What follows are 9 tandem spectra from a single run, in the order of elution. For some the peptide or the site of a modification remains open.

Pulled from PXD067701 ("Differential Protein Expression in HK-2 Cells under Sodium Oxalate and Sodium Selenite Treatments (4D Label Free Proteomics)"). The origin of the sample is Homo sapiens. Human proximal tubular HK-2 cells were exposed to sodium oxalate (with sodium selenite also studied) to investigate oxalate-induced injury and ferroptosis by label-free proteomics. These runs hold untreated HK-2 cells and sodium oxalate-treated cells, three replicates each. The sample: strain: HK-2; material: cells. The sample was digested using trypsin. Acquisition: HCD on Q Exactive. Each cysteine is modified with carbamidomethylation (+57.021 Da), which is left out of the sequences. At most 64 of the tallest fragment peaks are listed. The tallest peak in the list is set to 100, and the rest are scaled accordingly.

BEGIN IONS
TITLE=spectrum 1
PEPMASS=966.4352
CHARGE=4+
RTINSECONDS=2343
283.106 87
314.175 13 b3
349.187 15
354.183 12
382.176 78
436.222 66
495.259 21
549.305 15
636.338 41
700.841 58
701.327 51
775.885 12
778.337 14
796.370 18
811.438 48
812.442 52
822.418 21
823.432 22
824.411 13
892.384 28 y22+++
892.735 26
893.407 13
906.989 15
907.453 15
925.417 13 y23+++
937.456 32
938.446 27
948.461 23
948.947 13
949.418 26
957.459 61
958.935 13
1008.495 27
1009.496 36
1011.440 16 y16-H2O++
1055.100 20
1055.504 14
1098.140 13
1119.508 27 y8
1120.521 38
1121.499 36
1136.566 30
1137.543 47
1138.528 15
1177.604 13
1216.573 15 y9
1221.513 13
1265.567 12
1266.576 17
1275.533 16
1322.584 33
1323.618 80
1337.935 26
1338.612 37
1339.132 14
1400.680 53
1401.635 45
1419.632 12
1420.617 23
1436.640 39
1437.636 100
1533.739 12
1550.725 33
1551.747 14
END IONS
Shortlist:
1. ALEEEEMEQVGQAEHLEEEHDPSPEEQDREWK - low, 60%

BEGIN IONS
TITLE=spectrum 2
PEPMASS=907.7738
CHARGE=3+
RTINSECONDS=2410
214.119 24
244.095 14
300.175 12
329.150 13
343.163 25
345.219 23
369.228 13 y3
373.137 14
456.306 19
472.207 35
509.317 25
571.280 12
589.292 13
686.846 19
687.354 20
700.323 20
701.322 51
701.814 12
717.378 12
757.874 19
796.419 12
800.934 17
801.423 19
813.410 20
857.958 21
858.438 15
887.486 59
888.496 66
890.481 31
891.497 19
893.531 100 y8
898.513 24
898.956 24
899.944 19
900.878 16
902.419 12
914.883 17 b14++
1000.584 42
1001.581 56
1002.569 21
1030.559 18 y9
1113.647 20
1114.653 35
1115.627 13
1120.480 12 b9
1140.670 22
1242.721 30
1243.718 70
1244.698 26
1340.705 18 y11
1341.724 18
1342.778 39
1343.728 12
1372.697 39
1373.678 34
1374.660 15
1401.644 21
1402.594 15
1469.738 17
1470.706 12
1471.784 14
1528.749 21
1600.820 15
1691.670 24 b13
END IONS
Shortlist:
1. FNTQCTRPDCTFYHPTINVPPR - low, 60%

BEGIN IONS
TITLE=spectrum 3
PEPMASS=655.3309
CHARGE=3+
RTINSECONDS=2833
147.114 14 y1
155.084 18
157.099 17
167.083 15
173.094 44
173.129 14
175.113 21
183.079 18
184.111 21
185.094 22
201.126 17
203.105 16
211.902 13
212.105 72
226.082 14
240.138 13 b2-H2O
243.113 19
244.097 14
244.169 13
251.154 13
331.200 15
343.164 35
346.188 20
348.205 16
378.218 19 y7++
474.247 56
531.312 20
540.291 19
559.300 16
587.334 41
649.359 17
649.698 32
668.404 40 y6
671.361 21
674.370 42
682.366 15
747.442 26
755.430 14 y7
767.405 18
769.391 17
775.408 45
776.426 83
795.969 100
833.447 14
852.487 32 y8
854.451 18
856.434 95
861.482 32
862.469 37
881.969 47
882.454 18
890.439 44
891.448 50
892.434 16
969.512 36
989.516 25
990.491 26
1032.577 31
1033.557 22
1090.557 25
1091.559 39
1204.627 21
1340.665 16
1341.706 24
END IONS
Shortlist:
1. EKFPEFCSSPSPPVEVK - fairly high, 90%
Looks chimeric with: EAPNPIHLTVDTSLQNGR, 3+, precursor 654.68. Ions: y3 346.188, y4 474.247, y7 775.408, y8 890.439, y10 1090.557

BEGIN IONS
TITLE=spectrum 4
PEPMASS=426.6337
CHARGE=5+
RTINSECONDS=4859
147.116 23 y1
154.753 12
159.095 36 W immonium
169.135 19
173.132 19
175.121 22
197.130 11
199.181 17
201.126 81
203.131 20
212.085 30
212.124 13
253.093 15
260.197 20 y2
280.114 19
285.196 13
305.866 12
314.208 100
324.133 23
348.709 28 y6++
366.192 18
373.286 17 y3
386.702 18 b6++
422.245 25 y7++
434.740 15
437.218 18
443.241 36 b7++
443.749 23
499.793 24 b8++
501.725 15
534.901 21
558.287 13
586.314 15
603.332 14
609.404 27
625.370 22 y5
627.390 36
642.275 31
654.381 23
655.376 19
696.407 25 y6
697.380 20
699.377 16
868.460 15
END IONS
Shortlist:
1. WPTHHLLIQCFADHILK - fairly high, 90%

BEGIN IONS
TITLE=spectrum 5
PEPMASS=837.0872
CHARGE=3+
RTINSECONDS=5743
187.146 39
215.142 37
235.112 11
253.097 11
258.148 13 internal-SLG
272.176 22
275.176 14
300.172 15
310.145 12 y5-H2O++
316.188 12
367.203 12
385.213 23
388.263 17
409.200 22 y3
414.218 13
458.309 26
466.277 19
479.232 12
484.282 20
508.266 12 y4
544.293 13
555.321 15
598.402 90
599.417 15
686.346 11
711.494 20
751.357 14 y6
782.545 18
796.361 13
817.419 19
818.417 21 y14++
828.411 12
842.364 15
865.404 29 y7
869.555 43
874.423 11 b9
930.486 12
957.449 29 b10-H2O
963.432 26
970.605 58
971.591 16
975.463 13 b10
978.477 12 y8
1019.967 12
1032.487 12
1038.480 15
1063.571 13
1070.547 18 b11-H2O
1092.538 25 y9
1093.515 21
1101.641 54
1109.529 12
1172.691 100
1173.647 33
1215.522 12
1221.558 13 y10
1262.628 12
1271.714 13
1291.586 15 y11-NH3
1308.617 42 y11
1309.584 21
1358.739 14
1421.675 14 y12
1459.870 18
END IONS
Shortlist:
1. VANCSLGTATIISENLNNEVMMK - high, 99%
Looks chimeric with: TITSVAMTSALPIIQK, 2+, precursor 837.49. Ions: b2 215.142, y2 275.176, b3 316.188, y3 388.263, y5 598.402, y8 869.555, y9 970.605, y10 1101.641, y11 1172.691

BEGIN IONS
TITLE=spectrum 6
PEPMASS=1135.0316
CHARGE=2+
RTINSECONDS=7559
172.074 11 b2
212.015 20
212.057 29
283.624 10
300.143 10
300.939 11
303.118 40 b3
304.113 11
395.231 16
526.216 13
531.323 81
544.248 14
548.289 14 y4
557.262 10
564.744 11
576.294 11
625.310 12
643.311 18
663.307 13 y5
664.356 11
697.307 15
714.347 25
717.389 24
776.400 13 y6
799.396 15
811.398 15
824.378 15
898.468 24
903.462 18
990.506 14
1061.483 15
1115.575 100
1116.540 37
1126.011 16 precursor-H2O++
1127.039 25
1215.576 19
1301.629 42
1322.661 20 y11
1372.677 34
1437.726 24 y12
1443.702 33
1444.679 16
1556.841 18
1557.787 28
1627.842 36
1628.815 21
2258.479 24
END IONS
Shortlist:
1. NGMVEDWDSFQAILDHTYK - fairly high, 90%
Looks chimeric with: ASEGAQVALAASVPDWWPTVSK, 2+, precursor 1135.59. Ions: y5 531.323, b7 643.311, b8 714.347, b10 898.468

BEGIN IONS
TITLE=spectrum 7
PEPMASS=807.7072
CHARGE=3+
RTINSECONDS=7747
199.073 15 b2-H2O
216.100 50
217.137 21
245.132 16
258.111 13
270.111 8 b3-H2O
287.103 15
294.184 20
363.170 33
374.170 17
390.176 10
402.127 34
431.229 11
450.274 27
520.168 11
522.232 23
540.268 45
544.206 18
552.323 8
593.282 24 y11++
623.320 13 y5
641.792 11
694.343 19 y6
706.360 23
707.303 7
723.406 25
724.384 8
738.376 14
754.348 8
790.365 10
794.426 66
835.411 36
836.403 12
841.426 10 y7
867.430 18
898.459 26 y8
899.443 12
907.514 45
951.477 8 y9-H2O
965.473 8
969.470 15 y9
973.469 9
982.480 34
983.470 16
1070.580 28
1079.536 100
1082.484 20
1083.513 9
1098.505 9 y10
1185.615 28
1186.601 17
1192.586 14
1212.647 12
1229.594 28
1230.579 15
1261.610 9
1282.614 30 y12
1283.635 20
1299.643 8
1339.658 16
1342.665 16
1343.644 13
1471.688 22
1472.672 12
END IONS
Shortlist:
1. DTASPYEMMLPSEAGFAEYVGR - fairly high, 90%

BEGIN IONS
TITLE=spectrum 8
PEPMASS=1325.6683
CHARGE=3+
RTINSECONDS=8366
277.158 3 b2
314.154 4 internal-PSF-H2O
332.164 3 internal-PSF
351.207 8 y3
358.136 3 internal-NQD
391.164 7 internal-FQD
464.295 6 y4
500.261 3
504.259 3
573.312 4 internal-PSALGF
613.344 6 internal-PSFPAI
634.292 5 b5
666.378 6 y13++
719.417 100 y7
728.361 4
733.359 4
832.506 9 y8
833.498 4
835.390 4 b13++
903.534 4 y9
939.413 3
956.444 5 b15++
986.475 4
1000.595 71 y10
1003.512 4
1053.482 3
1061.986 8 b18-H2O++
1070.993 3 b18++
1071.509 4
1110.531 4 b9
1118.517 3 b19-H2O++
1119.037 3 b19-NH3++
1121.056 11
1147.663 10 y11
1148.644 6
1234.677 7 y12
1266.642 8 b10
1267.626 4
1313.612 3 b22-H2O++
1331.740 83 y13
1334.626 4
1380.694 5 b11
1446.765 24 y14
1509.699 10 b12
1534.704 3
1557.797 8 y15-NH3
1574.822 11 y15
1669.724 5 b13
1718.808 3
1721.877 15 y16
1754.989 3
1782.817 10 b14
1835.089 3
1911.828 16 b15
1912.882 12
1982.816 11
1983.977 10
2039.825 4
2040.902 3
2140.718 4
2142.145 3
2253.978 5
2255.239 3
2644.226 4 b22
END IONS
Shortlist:
1. YLNQDYEALRNECLEAGTLFQDPSFPAIPSALGFK - high, 99%

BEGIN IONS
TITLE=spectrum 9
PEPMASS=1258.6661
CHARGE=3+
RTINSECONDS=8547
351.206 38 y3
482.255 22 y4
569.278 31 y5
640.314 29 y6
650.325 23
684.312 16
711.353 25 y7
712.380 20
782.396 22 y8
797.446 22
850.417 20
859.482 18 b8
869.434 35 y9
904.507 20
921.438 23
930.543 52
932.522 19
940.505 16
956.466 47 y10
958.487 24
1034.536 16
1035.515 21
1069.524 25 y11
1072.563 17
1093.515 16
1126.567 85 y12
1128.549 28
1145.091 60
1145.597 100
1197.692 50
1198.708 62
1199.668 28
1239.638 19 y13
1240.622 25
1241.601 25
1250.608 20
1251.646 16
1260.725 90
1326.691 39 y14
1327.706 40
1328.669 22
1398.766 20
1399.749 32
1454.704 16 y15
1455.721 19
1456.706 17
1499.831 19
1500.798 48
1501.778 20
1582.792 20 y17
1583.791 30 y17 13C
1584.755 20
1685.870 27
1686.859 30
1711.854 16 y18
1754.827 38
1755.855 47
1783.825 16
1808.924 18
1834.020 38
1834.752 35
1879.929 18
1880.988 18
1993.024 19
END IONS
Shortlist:
1. ILTAALEFVPAHGWTAEAIAEGAQSLGLSSAAASMFGK - fairly high, 90%
Looks chimeric with: YGSYNVFWTSNPGLPLLTEMVK, 2+, precursor 1258.65. Ions: y8 930.543, y11 1197.692, y13 1398.766, y14 1499.831